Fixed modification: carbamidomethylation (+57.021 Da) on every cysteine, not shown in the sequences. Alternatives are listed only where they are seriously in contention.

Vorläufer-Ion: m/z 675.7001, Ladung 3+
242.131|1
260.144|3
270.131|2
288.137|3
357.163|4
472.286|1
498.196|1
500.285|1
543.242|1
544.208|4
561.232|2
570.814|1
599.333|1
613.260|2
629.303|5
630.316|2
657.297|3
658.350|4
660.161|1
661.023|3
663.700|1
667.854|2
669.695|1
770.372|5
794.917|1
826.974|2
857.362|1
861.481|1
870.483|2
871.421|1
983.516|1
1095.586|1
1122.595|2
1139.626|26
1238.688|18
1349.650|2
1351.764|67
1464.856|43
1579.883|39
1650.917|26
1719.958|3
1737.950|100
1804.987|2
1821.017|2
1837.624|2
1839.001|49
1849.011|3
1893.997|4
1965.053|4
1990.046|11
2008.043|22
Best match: WTSADILVPAAEETRPLR
Estimated confidence: 0.99
Modified residues: none; Theoretical neutral mass: 2024.0691 Da; Intensity explained: 78%; Bonds covered: 9 of 17; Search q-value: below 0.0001; Observed mass: 2024.078 Da
Fragment annotation: 288.137 b2, 561.232 b5, 669.695 parent-H2O³⁺, 983.516 b9, 1122.595 y10-NH3, 1139.626 y10, 1238.688 y11, 1351.764 y12, 1464.856 y13, 1579.883 y14, 1650.917 y15, 1719.958 y16-H2O, 1737.950 y16, 1839.001 y17

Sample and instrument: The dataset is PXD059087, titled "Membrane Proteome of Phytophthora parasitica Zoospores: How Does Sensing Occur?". Derived from Phytophthora nicotianae. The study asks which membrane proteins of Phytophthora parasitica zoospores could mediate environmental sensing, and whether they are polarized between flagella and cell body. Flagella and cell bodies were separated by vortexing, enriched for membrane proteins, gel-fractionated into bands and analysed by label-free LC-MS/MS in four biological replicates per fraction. Sample details: material: zoospore flagella membrane fraction; time: zoospore stage; medium: V8 liquid medium, then 2% water agar for 7 days, zoospores released in water; extract: membrane-enriched (Mem-PER), SDS-PAGE gel band in-gel tryptic digest. Digestion enzyme: trypsin. The instrument in this experiment was timsTOF Pro.